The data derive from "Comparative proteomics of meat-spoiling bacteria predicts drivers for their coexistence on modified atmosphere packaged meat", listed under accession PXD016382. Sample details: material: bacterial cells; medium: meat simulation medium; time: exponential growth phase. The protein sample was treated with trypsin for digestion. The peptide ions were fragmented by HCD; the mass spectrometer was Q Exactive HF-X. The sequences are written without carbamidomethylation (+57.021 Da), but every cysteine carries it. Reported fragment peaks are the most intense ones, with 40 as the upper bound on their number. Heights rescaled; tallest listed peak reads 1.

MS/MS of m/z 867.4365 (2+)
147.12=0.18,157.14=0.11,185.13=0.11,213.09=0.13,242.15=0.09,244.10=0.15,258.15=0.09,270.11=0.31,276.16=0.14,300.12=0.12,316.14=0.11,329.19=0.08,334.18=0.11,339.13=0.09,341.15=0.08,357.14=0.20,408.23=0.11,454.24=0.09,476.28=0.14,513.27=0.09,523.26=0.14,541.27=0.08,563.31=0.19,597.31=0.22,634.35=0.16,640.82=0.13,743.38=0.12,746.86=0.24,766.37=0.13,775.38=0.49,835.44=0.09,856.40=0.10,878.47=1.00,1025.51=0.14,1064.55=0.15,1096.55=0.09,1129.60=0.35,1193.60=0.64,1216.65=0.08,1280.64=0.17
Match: LAGPDSPAM[+15.9949]PFASSIEK
Est. probability: 99%
Formula: C76H120N18O26S; Precursor error: +14.0 ppm; Cleavages seen: 12 of 16; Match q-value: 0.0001; Source protein: Alpha-ketoacid dehydrogenase subunit beta (CNY62_01965, A0A1D2K762); Species: Brochothrix thermosphacta; Neutral mass: 1732.858 Da; Order not fixed by the main ion series: L1-A2, P4-D5, P10-F11, S14-I15
Ion assignments:
147.12=0.18 (y1),157.14=0.11 (a2),185.13=0.11 (b2),213.09=0.13 (internal-PD),242.15=0.09 (b3),244.10=0.15 (?),258.15=0.09 (y2-18),270.11=0.31 (internal-GPD),276.16=0.14 (y2),300.12=0.12 (internal-PDS),316.14=0.11 (internal-PAM[+15.9949]),329.19=0.08 (?),334.18=0.11 (?),339.13=0.09 (?),341.15=0.08 (internal-AGPD),357.14=0.20 (internal-GPDS),408.23=0.11 (?),454.24=0.09 (?),476.28=0.14 (y4),513.27=0.09 (a6),523.26=0.14 (b6-18),541.27=0.08 (b6),563.31=0.19 (y5),597.31=0.22 (y11^2),634.35=0.16 (y6),640.82=0.13 (y12^2),743.38=0.12 (y15-64^2),746.86=0.24 (y14^2),766.37=0.13 (y15-18^2),775.38=0.49 (y15^2),835.44=0.09 (parent-64^2),856.40=0.10 (b9),878.47=1.00 (y8),1025.51=0.14 (y9),1064.55=0.15 (?),1096.55=0.09 (y10),1129.60=0.35 (y11-64),1193.60=0.64 (y11),1216.65=0.08 (y12-64),1280.64=0.17 (y12)